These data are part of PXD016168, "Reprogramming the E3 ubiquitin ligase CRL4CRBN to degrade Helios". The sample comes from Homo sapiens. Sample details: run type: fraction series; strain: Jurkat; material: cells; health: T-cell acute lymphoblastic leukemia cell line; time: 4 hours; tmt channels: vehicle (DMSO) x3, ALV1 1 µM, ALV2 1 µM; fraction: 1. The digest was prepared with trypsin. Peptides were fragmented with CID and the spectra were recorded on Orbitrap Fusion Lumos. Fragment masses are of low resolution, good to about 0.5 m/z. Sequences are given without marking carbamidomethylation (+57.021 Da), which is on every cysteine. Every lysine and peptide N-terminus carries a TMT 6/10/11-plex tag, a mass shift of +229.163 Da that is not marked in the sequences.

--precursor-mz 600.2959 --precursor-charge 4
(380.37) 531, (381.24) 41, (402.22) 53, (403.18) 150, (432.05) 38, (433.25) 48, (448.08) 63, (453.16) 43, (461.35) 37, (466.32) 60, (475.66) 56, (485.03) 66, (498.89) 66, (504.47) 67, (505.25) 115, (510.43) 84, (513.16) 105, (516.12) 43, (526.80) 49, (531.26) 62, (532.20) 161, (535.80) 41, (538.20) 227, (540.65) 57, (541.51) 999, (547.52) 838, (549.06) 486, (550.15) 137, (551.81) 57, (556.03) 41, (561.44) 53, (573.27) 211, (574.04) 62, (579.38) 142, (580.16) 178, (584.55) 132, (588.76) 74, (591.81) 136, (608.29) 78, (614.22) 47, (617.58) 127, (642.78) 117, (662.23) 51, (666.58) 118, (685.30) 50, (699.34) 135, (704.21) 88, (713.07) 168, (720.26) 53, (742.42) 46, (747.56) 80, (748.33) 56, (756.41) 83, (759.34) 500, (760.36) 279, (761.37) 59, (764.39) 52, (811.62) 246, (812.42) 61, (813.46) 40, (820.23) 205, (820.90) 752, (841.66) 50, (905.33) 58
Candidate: ETAWGASHHSMSQPIM[Oxidation]VQR [0.99]
Modified residues: oxidation on M16 | Formula: C99[13C]4H161N30[15N]O31S2 | Theoretical neutral mass: 2397.1521 Da | Bond coverage: 6 of 18
Assignments: 380.37 is y6++; 402.22 is y3+; 403.18 is b9+++; 532.20 is y4-NH3+; 547.52 is b13+++; 549.06 is y4+; 550.15 is y4+ 13C; 662.23 is y5+; 666.58 is b16+++; 699.34 is b4-H2O+ or b17+++; 713.07 is b11++; 747.56 is b12-H2O++; 756.41 is b12++ or b5-H2O+; 759.34 is y6+; 760.36 is y6+ 13C; 811.62 is b13-H2O++